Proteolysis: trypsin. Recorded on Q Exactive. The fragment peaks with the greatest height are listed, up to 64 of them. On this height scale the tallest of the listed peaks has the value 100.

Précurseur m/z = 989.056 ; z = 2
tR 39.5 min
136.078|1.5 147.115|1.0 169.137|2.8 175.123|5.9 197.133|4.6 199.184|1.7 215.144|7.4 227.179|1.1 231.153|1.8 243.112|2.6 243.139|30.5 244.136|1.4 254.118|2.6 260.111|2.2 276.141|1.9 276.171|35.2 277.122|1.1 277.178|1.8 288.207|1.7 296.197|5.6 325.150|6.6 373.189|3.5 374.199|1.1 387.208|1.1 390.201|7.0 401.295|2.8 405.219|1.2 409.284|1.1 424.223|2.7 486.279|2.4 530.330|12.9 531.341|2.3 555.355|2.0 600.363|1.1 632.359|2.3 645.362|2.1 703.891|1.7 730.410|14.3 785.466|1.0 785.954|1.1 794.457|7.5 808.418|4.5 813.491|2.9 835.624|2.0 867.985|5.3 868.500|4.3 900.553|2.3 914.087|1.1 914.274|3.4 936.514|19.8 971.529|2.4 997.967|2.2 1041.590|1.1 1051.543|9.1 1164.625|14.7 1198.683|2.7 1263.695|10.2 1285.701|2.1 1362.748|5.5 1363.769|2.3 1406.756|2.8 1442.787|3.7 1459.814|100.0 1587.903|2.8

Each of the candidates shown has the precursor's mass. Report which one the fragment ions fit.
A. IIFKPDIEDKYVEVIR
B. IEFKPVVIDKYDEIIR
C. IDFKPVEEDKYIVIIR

Answer: B
The number of matched b and y ions is 5 for A, 20 for B and 2 for C.

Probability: 0.99
Interpreted peaks: 288.21 (y2+), 401.30 (y3+), 530.33 (y4+), 645.36 (y5+), 808.42 (y6+), 936.51 (y7+), 1051.54 (y8+), 1164.63 (y9+), 1263.70 (y10+), 632.36 (y10++), 1362.75 (y11+), 1459.81 (y12+), 730.41 (y12++), 1587.90 (y13+), 794.46 (y13++), 867.99 (y14++), 243.14 (b2+), 390.20 (b3+), 813.49 (b7+), 1041.59 (b9+), 1442.79 (y12-NH3+), 785.47 (y13-H2O++), 785.95 (y13-NH3++), 276.17 (int(FK)), 296.20 (int(PVV)), 136.08 (Imm-Y)